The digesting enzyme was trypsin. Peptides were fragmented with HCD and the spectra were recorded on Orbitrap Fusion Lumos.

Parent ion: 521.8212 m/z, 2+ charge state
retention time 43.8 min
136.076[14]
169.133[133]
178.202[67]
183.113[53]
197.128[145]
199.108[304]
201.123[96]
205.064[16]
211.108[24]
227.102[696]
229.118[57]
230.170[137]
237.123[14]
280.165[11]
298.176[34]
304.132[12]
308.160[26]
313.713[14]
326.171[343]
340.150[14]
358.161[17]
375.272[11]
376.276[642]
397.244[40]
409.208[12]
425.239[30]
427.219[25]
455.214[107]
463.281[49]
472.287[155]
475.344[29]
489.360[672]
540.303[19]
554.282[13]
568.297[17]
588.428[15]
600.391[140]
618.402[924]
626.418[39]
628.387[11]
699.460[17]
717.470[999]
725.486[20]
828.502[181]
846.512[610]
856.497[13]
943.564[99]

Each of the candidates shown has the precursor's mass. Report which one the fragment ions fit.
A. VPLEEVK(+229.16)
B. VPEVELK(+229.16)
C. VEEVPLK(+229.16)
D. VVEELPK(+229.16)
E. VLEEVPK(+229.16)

VPEVELK(+229.16) (B).

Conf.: almost certain, 99%
What each peak is: 169.133 a2; 197.128 b2; 199.108 internal-PE-CO; 201.123 internal-EV-CO; 211.108 internal-EV-H2O; 227.102 internal-PE; 229.118 internal-EV; 230.170 tag ion; 298.176 a3; 308.160 b3-H2O; 326.171 b3; 340.150 internal-EVE-H2O; 358.161 internal-EVE; 376.276 y1; 397.244 a4; 425.239 b4; 455.214 internal-PEVE; 463.281 y6-H2O²⁺; 472.287 y6²⁺; 489.360 y2; 554.282 b5; 568.297 internal-PEVEL; 600.391 y3-H2O; 618.402 y3; 699.460 y4-H2O; 717.470 y4; 828.502 y5-H2O; 846.512 y5; 943.564 y6